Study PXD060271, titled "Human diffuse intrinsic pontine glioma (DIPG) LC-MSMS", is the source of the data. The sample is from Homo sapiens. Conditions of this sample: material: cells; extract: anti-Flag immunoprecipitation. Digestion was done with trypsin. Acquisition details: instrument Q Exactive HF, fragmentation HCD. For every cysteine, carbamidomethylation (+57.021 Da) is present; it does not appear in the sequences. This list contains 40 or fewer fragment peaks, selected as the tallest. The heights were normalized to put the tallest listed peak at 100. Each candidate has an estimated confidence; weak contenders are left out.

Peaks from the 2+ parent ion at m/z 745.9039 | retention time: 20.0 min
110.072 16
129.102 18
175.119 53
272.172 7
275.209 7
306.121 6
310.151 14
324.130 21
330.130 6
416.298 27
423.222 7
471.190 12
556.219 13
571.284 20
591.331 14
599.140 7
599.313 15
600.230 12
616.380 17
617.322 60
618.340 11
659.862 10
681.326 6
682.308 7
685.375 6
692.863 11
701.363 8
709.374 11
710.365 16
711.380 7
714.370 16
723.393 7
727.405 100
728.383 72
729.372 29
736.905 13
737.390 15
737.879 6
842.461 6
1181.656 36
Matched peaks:
175.119,y1
617.322,y5
714.370,y6
842.461,y7
1181.656,y10
591.331,y10++
659.862,y11++
310.151,b3
736.905,precursor-H2O++
737.390,precursor-NH3++
110.072,imm. H
Best match: ATHPNKKPFTGHR (99%)
Modifications: none | Elemental formula: C66H103N23O17 | Calculated mass: 1489.7902 Da | Precursor mass error: +2.0 ppm | Intensity explained: 34% | Bonds covered: 6 of 12 | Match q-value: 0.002 | Source protein: E3 ubiquitin-protein ligase Midline-1 (MID1, O15344) | Organism: Homo sapiens | Neutral mass: 1489.793 Da | Order taken from the database: A1-T2, P4-K6, F9-H12